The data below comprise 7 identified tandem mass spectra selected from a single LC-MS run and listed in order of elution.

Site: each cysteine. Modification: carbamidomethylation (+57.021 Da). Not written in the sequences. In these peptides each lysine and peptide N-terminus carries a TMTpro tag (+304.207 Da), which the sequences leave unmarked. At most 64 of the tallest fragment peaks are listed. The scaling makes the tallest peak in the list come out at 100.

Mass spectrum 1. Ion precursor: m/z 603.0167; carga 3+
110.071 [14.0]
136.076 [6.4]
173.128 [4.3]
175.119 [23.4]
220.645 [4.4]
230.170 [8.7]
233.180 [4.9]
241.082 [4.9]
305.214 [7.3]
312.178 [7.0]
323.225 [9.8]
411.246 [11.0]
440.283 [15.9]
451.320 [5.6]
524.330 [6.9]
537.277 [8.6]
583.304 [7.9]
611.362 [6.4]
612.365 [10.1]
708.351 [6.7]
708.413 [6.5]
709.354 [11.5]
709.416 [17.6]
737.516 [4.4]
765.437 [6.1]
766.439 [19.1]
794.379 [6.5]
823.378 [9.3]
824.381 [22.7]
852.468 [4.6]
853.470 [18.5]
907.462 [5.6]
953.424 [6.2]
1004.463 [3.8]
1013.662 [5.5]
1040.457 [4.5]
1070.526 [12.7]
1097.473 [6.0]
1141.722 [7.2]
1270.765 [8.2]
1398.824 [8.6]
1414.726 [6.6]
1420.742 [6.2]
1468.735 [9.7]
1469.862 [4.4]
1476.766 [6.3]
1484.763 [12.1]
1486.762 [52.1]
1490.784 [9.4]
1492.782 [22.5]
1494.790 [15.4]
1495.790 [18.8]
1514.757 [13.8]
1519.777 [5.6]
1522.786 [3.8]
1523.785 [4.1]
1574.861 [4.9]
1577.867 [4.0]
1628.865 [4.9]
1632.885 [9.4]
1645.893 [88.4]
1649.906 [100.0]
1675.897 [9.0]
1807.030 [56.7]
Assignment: KYLQEQAYR
Match confidence: 0.90
Neutral mass: 1806.028 Da
Marked peaks: 136.076 is imm. Y; 175.119 is y(1); 305.214 is intact tag; 537.277 is y(4); 737.516 is b(1); 794.379 is y(6); 907.462 is y(7); 1013.662 is b(3); 1070.526 is y(8); 1141.722 is b(4); 1270.765 is b(5); 1398.824 is b(6); 1469.862 is b(7); 1807.030 is prec

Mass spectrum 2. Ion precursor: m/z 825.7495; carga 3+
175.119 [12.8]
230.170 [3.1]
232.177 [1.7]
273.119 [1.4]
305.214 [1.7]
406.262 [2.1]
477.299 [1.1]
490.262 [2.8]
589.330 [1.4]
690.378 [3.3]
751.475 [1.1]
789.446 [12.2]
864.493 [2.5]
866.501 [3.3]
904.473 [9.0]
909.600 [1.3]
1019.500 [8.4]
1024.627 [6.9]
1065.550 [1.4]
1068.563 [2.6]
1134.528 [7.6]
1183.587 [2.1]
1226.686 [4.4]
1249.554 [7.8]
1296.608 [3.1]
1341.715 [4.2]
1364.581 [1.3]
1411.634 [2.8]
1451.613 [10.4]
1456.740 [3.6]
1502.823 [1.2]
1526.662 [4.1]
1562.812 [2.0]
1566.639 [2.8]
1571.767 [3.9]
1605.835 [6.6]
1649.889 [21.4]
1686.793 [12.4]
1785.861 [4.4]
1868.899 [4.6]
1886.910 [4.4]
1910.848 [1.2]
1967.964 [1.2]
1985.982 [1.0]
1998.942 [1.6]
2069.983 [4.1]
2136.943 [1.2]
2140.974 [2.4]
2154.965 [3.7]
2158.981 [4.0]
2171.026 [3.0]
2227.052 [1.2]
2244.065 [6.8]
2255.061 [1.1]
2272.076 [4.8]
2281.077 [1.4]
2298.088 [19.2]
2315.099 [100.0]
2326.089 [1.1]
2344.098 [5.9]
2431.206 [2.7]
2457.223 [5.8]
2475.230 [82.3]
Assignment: TAKDSDDDDDVTVTVDR
Match confidence: 0.99
Neutral mass: 2474.227 Da
Marked peaks: 175.119 is y(1); 273.119 is y(2)-17; 305.214 is intact tag; 406.262 is b(1); 477.299 is b(2); 490.262 is y(4); 589.330 is y(5); 690.378 is y(6); 789.446 is y(7); 904.473 is y(8); 909.600 is b(3); 1019.500 is y(9); 1024.627 is b(4); 1134.528 is y(10); 1226.686 is b(6); 1249.554 is y(11); 1341.715 is b(7); 1364.581 is y(12); 1451.613 is y(13); 1456.740 is b(8); 1566.639 is y(14); 1571.767 is b(9); 1686.793 is b(10); 1785.861 is b(11); 1868.899 is b(12)-18; 1886.910 is b(12); 1967.964 is b(13)-18; 1985.982 is b(13); 1998.942 is y(15); 2069.983 is y(16); 2475.230 is prec

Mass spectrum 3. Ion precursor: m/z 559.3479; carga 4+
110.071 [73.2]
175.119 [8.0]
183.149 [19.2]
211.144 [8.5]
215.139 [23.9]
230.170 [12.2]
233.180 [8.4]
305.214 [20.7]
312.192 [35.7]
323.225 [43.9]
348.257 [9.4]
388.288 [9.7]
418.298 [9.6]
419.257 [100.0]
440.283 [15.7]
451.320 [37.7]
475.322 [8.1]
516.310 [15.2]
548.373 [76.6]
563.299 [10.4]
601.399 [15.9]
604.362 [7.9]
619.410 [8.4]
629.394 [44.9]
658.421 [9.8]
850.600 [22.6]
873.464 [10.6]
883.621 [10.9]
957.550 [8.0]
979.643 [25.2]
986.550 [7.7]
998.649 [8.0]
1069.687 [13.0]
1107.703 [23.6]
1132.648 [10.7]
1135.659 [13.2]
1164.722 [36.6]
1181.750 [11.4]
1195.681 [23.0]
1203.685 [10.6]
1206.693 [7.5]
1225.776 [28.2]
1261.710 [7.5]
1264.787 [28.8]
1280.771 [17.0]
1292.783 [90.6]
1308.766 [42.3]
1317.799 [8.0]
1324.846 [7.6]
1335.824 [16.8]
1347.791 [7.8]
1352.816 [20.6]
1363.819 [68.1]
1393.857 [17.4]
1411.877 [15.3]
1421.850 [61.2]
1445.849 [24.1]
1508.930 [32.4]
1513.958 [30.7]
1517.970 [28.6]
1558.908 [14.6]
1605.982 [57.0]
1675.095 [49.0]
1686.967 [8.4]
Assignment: NPLPPSVGVADKK
Match confidence: 0.99
Neutral mass: 2233.362 Da
Marked peaks: 305.214 is intact tag; 419.257 is b(1); 451.320 is y(1); 516.310 is b(2); 601.399 is a(3); 629.394 is b(3); 883.621 is y(2); 998.649 is y(3); 1069.687 is y(4); 1225.776 is y(6); 1324.846 is y(7); 1393.857 is y(8)-18; 1411.877 is y(8); 1508.930 is y(9); 1605.982 is y(10)

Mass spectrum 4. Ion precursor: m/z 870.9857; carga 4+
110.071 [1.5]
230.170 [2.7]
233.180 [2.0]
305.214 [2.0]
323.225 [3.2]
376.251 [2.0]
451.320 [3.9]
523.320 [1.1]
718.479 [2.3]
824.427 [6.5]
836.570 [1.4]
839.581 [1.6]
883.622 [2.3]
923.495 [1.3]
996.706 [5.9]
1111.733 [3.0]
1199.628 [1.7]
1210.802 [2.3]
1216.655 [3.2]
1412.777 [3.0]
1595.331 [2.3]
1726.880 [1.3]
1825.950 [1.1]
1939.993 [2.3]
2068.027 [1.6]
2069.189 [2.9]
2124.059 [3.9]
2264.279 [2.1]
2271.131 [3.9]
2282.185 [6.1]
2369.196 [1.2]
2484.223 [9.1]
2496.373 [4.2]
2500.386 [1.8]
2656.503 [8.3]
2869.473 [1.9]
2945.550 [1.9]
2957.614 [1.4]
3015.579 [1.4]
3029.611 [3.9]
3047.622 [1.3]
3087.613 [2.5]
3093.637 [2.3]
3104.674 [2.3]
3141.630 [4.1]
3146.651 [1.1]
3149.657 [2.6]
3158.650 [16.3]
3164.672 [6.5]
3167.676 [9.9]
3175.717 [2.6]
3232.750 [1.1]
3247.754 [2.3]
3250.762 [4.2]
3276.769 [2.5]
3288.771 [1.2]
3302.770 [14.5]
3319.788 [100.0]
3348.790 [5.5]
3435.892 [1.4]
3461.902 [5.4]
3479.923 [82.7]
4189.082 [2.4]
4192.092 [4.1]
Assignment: AFWDVHRPVPGCVNTTEVDIKK
Match confidence: 0.90
Neutral mass: 3479.914 Da
Marked peaks: 110.071 is imm. H; 305.214 is intact tag; 376.251 is b(1); 451.320 is y(1); 523.320 is b(2); 824.427 is b(4); 883.622 is y(2); 923.495 is b(5); 996.706 is y(3); 1111.733 is y(4); 1199.628 is b(7)-17; 1210.802 is y(5); 1216.655 is b(7); 1412.777 is b(9); 1726.880 is b(12); 1825.950 is b(13); 1939.993 is b(14); 2271.131 is b(17)

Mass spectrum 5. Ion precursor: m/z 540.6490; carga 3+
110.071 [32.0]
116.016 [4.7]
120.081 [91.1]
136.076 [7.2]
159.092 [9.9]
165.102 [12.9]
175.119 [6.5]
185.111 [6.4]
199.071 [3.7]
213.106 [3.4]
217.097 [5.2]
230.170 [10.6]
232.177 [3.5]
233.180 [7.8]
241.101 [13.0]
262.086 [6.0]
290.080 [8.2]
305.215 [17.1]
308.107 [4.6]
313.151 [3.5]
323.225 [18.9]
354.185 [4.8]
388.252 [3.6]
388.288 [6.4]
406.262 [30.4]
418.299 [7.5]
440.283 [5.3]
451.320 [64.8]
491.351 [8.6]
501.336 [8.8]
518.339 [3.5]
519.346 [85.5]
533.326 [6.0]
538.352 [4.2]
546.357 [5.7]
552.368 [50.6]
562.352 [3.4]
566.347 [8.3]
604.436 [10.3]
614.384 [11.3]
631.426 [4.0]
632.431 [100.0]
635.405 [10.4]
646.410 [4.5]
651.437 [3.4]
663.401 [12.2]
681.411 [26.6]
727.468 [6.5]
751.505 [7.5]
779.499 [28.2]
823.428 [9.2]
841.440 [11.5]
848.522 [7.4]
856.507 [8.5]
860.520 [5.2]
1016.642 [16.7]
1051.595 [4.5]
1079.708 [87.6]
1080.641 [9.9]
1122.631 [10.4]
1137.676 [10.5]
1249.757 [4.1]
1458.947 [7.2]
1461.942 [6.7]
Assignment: TIIFCETK
Match confidence: 0.99
Neutral mass: 1618.925 Da
Marked peaks: 120.081 is imm. F; 262.086 is int(CE-28); 290.080 is int(CE); 305.215 is intact tag; 308.107 is int(FC); 406.262 is b(1); 451.320 is y(1); 491.351 is a(2); 501.336 is b(2)-18; 519.346 is b(2); 552.368 is y(2); 604.436 is a(3); 632.431 is b(3); 663.401 is y(3)-18; 681.411 is y(3); 751.505 is a(4); 779.499 is b(4); 823.428 is y(4)-18; 841.440 is y(4)

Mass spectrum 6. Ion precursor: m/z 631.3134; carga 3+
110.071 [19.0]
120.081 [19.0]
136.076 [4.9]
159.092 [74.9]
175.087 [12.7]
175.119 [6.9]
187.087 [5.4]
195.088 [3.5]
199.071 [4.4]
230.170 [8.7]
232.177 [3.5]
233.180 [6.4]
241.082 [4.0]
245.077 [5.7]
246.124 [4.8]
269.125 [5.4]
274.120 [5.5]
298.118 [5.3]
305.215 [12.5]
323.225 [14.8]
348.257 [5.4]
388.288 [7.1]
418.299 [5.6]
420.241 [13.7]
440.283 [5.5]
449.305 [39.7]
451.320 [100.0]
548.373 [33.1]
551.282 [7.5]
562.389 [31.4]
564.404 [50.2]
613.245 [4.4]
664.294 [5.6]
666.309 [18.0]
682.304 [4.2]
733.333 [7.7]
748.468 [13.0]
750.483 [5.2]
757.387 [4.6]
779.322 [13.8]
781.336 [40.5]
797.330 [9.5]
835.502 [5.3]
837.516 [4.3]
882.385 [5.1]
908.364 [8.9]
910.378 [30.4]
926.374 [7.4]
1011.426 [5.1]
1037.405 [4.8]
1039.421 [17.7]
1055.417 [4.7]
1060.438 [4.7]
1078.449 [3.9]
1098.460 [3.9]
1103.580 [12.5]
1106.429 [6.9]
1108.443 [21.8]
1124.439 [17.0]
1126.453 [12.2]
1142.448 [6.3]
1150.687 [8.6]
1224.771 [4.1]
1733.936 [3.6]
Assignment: DM[Oxidation]DDEESWIK
Match confidence: 0.99
Neutral mass: 1890.918 Da
Marked peaks: 159.092 is imm. W; 305.215 is intact tag; 420.241 is b(1); 451.320 is y(1); 564.404 is y(2); 664.294 is b(3)-18; 682.304 is b(3); 733.333 is b(4)-64; 750.483 is y(3); 779.322 is b(4)-18; 797.330 is b(4); 837.516 is y(4); 908.364 is b(5)-18; 926.374 is b(5); 1037.405 is b(6)-18; 1055.417 is b(6); 1078.449 is b(7)-64; 1124.439 is b(7)-18; 1142.448 is b(7)

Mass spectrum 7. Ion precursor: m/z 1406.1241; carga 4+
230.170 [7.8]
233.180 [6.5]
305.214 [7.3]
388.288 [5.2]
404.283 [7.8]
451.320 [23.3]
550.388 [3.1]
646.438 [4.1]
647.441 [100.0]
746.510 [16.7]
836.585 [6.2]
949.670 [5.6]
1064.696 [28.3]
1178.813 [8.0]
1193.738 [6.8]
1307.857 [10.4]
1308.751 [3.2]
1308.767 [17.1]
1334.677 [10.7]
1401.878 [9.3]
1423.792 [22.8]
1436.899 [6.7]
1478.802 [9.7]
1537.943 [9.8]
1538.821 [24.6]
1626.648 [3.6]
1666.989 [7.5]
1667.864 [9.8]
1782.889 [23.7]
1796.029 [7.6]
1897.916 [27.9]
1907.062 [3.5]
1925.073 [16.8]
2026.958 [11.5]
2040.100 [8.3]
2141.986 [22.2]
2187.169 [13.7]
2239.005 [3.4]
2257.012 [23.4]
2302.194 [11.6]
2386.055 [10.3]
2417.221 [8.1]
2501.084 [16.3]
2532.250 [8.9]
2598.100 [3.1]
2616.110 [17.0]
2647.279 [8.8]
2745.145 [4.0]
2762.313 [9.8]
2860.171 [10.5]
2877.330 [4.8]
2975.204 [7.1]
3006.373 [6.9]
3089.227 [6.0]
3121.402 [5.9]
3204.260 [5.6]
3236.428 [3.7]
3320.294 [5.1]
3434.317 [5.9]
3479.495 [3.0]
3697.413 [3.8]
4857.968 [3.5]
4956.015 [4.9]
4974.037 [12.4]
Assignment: VKLDEDDDEDDEDDEDDEDDDDDDFDEEETEEKVPVK
Match confidence: 0.99
Neutral mass: 5620.467 Da
Marked peaks: 305.214 is intact tag; 404.283 is b(1); 451.320 is y(1); 550.388 is y(2); 647.441 is y(3); 746.510 is y(4); 836.585 is b(2); 949.670 is b(3); 1064.696 is b(4); 1178.813 is y(5); 1193.738 is b(5); 1307.857 is y(6); 1308.767 is b(6); 1401.878 is prec-17^4+; 1423.792 is b(7); 1436.899 is y(7); 1537.943 is y(8); 1538.821 is b(8); 1666.989 is y(9); 1667.864 is b(9); 1782.889 is b(10); 1796.029 is y(10); 1897.916 is b(11); 1907.062 is y(11)-18; 1925.073 is y(11); 2026.958 is b(12); 2040.100 is y(12); 2141.986 is b(13); 2187.169 is y(13); 2239.005 is b(14)-18; 2257.012 is b(14); 2302.194 is y(14); 2386.055 is b(15); 2417.221 is y(15); 2501.084 is b(16); 2532.250 is y(16); 2598.100 is b(17)-18; 2616.110 is b(17); 2647.279 is y(17); 2745.145 is b(18); 2762.313 is y(18); 2860.171 is b(19); 2877.330 is y(19); 2975.204 is b(20); 3006.373 is y(20); 3121.402 is y(21); 3236.428 is y(22); 3320.294 is b(23); 3697.413 is b(26); 4857.968 is b(33)-18

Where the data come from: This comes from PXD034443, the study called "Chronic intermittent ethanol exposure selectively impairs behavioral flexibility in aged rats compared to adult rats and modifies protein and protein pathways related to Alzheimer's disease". Material from Rattus norvegicus was analysed. Enzyme: trypsin. Tandem mass spectra were obtained on Q Exactive HF.